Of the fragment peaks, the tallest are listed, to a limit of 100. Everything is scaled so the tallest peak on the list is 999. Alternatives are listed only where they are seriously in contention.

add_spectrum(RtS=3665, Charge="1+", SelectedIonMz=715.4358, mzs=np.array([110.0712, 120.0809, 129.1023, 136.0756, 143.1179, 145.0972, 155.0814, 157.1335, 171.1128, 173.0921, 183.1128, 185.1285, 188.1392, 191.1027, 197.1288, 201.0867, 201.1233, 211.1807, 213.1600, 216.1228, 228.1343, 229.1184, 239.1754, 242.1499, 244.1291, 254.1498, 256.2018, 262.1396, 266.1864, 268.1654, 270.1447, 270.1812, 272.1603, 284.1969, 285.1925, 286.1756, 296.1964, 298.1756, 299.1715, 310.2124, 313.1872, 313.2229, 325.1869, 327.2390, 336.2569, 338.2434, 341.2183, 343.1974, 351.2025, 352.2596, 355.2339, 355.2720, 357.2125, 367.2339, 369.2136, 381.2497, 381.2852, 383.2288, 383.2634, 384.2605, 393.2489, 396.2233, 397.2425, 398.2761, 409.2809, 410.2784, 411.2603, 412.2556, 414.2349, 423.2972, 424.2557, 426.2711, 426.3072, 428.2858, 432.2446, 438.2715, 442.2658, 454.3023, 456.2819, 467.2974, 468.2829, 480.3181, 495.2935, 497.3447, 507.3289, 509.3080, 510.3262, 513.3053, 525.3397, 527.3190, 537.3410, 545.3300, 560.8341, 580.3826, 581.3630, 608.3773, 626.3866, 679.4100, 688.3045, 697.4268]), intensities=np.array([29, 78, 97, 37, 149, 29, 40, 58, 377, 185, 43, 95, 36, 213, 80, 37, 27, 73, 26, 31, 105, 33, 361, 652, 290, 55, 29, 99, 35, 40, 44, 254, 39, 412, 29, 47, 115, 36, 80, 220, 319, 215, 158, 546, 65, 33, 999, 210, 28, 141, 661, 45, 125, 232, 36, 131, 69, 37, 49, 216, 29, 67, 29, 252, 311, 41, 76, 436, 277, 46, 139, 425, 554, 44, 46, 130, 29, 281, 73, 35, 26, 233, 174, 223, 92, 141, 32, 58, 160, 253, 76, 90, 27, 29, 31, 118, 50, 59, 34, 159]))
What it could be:
1. GIIAAVTA | 80%
2. VALGLATA | 10%
Neutral mass: 714.429 Da
Annotation, taking the likeliest candidate: {"355.2339": "b4", "242.1499": "AAV internal", "327.2390": "a4", "426.2711": "b5", "284.1969": "b3", "171.1128": "b2", "414.2349": "y5-H2O", "527.3190": "y6-H2O", "398.2761": "a5", "497.3447": "a6", "191.1027": "y2", "343.1974": "y4-H2O", "173.0921": "y2-H2O", "525.3397": "b6", "697.4268": "prec-H2O", "143.1179": "a2", "608.3773": "b7-H2O", "507.3289": "b6-H2O", "545.3300": "y6", "626.3866": "b7", "432.2446": "y5", "272.1603": "y3-H2O", "256.2018": "a3"}

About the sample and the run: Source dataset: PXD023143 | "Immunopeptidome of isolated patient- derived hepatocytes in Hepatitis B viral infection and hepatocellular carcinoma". Source organism: Homo sapiens. Sample details: extract: HLA-I bound peptides (immunoprecipitation). The peptides were analyzed without enzymatic digestion. Instrument = Orbitrap Fusion Lumos; fragmentation = HCD.